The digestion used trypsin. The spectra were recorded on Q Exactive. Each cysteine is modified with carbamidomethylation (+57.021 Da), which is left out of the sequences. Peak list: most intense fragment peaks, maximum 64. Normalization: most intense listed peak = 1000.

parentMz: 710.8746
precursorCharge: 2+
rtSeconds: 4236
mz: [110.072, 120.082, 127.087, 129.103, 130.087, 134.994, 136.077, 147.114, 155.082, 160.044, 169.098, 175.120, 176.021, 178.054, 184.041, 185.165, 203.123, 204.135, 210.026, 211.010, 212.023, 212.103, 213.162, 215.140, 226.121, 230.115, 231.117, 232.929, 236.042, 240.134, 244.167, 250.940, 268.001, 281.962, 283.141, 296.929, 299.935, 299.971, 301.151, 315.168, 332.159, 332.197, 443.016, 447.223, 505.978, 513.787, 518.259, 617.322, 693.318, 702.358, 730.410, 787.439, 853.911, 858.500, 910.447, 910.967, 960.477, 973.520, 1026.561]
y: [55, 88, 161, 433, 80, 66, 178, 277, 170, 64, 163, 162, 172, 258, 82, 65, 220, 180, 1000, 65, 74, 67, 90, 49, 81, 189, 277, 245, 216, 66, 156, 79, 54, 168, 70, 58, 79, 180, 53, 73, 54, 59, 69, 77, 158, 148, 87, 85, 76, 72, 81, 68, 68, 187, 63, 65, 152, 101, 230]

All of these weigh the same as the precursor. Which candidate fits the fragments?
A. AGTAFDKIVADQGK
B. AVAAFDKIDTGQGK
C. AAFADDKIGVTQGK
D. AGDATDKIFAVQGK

A

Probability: 99%
Matched peaks:
m/z 129.103: y1-H2O+
m/z 147.114: y1+
m/z 230.115: b3+
m/z 858.500: y8+
m/z 204.135: y2+
m/z 973.520: y9+
m/z 120.082: F immonium
m/z 518.259: y5+
m/z 617.322: y6+
m/z 730.410: y7+
m/z 130.087: y1-NH3+
m/z 447.223: y4+
m/z 315.168: y3-NH3+
m/z 702.358: precursor-NH3++
m/z 283.141: b4-H2O+
m/z 212.103: b3-H2O+
m/z 332.197: y3+
m/z 301.151: b4+